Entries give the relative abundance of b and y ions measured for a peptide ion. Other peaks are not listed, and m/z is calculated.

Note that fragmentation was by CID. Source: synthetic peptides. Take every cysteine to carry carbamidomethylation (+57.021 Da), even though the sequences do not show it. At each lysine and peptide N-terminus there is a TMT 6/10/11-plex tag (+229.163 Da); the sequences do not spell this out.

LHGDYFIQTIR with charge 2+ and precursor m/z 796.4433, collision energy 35
288.203: 4 = y2
315.700: 14 = y5^2
343.254: 28 = b1
389.251: 4 = y3
408.216: 9 = b5^2
470.766: 2 = y7^2
480.313: 21 = b2
481.750: 16 = b6^2
517.309: 7 = y4
528.280: 2 = y8^2
537.335: 2 = b3
538.292: 6 = b7^2
602.322: 11 = b8^2
625.320: 24 = y10^2
630.393: 15 = y5
652.362: 100 = b4
652.845: 20 = b9^2
709.388: 8 = b10^2
777.462: 8 = y6
815.425: 18 = b5
940.525: 75 = y7
962.493: 16 = b6
1055.552: 13 = y8
1075.577: 18 = b7
1112.573: 47 = y9
1203.636: 9 = b8
1249.632: 54 = y10
1304.684: 6 = b9
1417.768: 9 = b10

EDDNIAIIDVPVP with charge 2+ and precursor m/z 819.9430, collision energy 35
312.192: 21 = y3
411.260: 4 = y4
526.287: 6 = y5
639.371: 15 = y6
703.310: 2 = b4
823.492: 8 = y8
887.431: 6 = b6
1000.515: 33 = b7
1113.599: 19 = b8
1228.626: 10 = b9
1280.673: 4 = y12
1327.694: 100 = b10
1523.815: 2 = b12

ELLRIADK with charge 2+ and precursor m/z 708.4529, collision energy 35
359.213: 5 = b1
376.276: 100 = y1
472.297: 4 = b2
472.808: 1 = y6^2
491.303: 9 = y2
520.819: 27 = b7^2
529.350: 25 = y7^2
562.340: 2 = y3
585.381: 3 = b3
675.424: 10 = y4
741.482: 5 = b4
831.525: 2 = y5
925.603: 2 = b6
944.609: 2 = y6
1040.630: 84 = b7
1057.693: 2 = y7

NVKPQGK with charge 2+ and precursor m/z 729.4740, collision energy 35
344.213: 15 = b1
376.276: 7 = y1
433.297: 11 = y2
443.282: 12 = b2
508.337: 11 = y5^2
513.329: 5 = b5^2
541.840: 3 = b6^2
557.871: 16 = y6^2
561.356: 3 = y3
658.409: 100 = y4
800.539: 79 = b3
897.592: 1 = b4
1015.666: 23 = y5
1025.651: 8 = b5
1082.672: 4 = b6
1114.735: 9 = y6

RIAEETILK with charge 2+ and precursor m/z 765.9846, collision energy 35
376.276: 100 = y1
386.271: 42 = b1
414.742: 2 = b5^2
465.266: 4 = b6^2
481.292: 1 = y6^2
489.360: 72 = y2
499.355: 12 = b2
521.808: 7 = b7^2
570.393: 18 = b3
578.350: 10 = b8^2
602.444: 23 = y3
699.435: 98 = b4
703.492: 89 = y4
828.478: 65 = b5
832.534: 92 = y5
929.525: 12 = b6
961.577: 18 = y6
1032.614: 33 = y7
1042.609: 35 = b7
1145.698: 65 = y8
1155.693: 63 = b8

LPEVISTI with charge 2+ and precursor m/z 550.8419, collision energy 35
233.150: 5 = y2
320.182: 10 = y3
343.254: 1 = b1
433.266: 5 = y4
532.334: 100 = y5
569.350: 2 = b3
668.418: 5 = b4
758.429: 1 = y7
781.502: 15 = b5
868.534: 8 = b6
969.582: 1 = b7

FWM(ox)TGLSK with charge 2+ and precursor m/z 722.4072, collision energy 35
377.239: 100 = b1
463.308: 50 = y2
563.318: 50 = b2
633.413: 100 = y4
734.461: 50 = y5
1067.576: 50 = y7

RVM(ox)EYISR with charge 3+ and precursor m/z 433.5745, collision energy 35
262.151: 33 = y2
375.235: 67 = y3
407.692: 33 = y6^2
519.286: 33 = b6^2
538.298: 67 = y4
562.802: 100 = b7^2